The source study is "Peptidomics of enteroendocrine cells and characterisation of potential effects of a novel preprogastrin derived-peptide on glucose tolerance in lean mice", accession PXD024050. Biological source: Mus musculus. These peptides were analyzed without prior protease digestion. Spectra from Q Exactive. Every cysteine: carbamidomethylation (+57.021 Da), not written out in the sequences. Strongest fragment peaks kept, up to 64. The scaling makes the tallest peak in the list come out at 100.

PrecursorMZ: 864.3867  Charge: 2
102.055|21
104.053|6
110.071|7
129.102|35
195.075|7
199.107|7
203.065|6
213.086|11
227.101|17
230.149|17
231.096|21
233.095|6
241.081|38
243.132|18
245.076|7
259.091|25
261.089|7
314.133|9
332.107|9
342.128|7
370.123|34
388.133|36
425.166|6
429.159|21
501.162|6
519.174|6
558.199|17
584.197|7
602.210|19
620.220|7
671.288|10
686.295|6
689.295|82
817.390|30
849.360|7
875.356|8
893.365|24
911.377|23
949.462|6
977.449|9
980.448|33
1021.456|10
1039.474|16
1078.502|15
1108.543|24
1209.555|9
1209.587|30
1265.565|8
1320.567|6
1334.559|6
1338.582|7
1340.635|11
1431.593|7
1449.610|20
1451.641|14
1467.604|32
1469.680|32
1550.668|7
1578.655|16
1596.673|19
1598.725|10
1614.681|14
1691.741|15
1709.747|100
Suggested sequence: EEEMTKYKPESDEL, confident, 99%
Formula: C73H114N16O30S | Theoretical neutral mass: 1726.7607 Da | Error: -1.1 ppm | Explained intensity: 69% | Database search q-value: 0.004 | Protein: Protein disulfide-isomerase (P4hb, P09103) | Protein positions: 323-336 | Species: Mus musculus
Matched peaks: 102.055 -> a1, 104.053 -> M immonium, 199.107 -> PE-CO internal, 203.065 -> SD internal, 227.101 -> PE internal, 230.149 -> TK internal, 231.096 -> a2, 233.095 -> MT internal, 241.081 -> b2-H2O, 243.132 -> y2-H2O, 245.076 -> DE internal, 259.091 -> b2, 261.089 -> EM internal, 314.133 -> PES internal, 332.107 -> ESD internal, 370.123 -> b3-H2O, 388.133 -> b3, 429.159 -> PESD internal, 501.162 -> b4-H2O, 519.174 -> b4, 558.199 -> PESDE internal, 602.210 -> b5-H2O, 620.220 -> b5, 671.288 -> y6-H2O, 689.295 -> y6, 817.390 -> y7, 893.365 -> b7-H2O, 911.377 -> b7, 980.448 -> y8, 1021.456 -> b8-H2O, 1039.474 -> b8, 1108.543 -> y9, 1209.587 -> y10, 1265.565 -> b10, 1340.635 -> y11, 1449.610 -> b12-H2O, 1469.680 -> y12, 1578.655 -> b13-H2O, 1596.673 -> b13, 1598.725 -> y13